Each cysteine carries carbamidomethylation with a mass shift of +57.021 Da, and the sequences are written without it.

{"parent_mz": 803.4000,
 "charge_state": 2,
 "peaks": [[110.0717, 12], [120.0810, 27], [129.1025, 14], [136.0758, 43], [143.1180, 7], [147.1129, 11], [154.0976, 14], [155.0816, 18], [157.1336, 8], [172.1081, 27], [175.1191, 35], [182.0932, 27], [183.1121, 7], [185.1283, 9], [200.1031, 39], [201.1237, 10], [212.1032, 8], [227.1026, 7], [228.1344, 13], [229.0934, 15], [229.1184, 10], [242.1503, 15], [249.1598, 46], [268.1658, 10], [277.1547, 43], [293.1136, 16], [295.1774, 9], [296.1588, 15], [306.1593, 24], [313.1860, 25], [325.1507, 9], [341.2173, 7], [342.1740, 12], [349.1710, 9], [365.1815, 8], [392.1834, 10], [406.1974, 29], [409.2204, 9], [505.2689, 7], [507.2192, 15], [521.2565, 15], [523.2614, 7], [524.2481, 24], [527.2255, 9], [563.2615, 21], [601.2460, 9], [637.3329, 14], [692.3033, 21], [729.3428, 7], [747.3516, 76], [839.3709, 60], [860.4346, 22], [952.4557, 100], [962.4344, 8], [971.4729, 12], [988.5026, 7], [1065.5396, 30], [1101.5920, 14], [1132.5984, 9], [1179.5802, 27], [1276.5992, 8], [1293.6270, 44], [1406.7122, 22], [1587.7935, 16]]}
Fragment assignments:
mz,ion
175.1191,y1 +R
306.1593,y2 +M
563.2615,y4 +QE
692.3033,y5 +E
839.3709,y6 +F
952.4557,y7 +L
1065.5396,y8 +I
1179.5802,y9 +N
1293.6270,y10 +N
1406.7122,y11 +I
200.1031,b2 +QA
313.1860,b3 +I
1276.5992,y10-NH3
182.0932,b2-H2O
295.1774,b3-H2O
296.1588,b3-NH3
409.2204,b4-H2O
523.2614,b5-H2O
524.2481,b5-NH3
637.3329,b6-NH3
172.1081,a2
157.1336,int AI-CO
185.1283,int AI
228.1344,int IN
229.0934,int NN
341.2173,int NIL
120.0810,F immonium
Proposed sequence: QAINNILFEQEMR
ID confidence: 90%
PTMs: none
Calculated monoisotopic mass: 1604.7981 Da
Precursor mass error: -7.9 ppm
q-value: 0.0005
Precursor neutral mass: 1604.785 Da
Stretches of unproven order: Q1-A2, Q10-E11

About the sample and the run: Species in the dataset: Spodoptera frugiperda and Trichoplusia ni. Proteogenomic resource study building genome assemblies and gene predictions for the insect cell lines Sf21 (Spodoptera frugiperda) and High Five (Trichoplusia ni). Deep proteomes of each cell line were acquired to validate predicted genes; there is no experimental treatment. Recorded for this sample: strain: Sf21; material: cells; extract: tryptic peptides, high pH reversed-phase prefractionated; method: MaxQuant Andromeda peak list, HCD FTMS. The sample was digested using trypsin. Peaks come from MaxQuant's processed lists, in which most multiply charged fragments are given as 1+.